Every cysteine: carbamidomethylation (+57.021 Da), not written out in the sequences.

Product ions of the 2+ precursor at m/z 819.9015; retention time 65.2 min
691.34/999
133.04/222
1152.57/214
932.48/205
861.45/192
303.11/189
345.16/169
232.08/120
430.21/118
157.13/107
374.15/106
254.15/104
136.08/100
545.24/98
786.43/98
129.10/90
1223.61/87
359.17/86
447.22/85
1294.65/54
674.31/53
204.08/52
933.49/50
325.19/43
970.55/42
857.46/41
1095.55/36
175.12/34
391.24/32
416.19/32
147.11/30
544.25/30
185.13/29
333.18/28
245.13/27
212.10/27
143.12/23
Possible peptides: {"IACAAGYAGIPFNADK": "99%"}
Chemical formula: C73H111N19O22S | Monoisotopic mass: 1637.7872 Da | Precursor mass error: +0.8 ppm | Explained intensity: 90% | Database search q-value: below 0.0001 | From protein: Arginine biosynthesis bifunctional protein ArgJ, chloroplastic (LOC101265059, A0A3Q7HXI0) | Residues: 386-401
Peak annotations: 129.10 (y1-H2O) | 133.04 (imm. C(cam)) | 136.08 (imm. Y) | 147.11 (y1) | 157.13 (a2) | 185.13 (b2) | 204.08 (internal AC-CO) | 232.08 (internal AC) | 245.13 (internal PF) | 303.11 (internal ACA) | 333.18 (y3) | 345.16 (b3) | 359.17 (internal PFN) | 374.15 (internal ACAA) | 416.19 (b4) | 430.21 (internal PFNA) | 447.22 (y4) | 544.25 (b6) | 545.24 (internal PFNAD) | 674.31 (y6-NH3) | 691.34 (y6) | 786.43 (y7-H2O) | 861.45 (y8) | 932.48 (y9) | 1095.55 (y10) | 1152.57 (y11) | 1223.61 (y12) | 1294.65 (y13)

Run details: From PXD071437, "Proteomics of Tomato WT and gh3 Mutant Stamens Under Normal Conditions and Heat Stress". Sample source (organism): Solanum lycopersicum. Sample details: strain: Micro-Tom; material: stamens from 10 mm floral buds. Peptides were generated by digestion with trypsin. Tandem mass spectra were obtained on Q Exactive.